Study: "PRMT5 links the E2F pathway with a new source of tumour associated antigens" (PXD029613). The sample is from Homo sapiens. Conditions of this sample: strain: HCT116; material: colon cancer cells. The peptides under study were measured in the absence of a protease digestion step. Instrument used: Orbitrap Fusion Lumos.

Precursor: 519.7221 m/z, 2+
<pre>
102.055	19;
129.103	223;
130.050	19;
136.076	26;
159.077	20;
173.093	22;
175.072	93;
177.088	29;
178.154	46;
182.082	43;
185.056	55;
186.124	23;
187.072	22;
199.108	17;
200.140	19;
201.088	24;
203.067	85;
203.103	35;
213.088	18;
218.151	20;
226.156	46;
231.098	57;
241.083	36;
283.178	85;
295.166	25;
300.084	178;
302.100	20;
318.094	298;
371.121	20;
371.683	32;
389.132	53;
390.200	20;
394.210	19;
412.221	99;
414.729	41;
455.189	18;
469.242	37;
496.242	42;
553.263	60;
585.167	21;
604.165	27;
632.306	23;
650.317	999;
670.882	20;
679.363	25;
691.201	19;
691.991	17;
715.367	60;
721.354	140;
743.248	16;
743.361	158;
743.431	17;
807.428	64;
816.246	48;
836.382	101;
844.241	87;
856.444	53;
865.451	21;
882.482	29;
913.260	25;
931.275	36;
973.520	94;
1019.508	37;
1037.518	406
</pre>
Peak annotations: 182.082 -> y1 +Y, 496.242 -> y4 +KEG, 553.263 -> y5 +G, 650.317 -> y6 +P, 721.354 -> y7 +A, 836.382 -> y8 +D, 203.067 -> b2 +DS, 318.094 -> b3 +D, 389.132 -> b4 +A, 632.306 -> y6-H2O, 185.056 -> b2-H2O, 300.084 -> b3-H2O, 371.121 -> b4-H2O, 175.072 -> a2, 159.077 -> internal DA-CO, 186.124 -> internal GK, 187.072 -> internal DA, 283.178 -> internal PGK, 412.221 -> internal PGKE, 469.242 -> internal PGKEG, 102.055 -> immonium E, 136.076 -> immonium Y
Possible sequences:
#1 DSDAPGKEGY 0.99
Chemical formula: C43H63N11O19; Calculated mass: 1037.4302 Da; Cleavages seen: 6 of 9; Observed mass: 1037.430 Da; Residues whose order the peaks leave open: D1-S2, K7-G9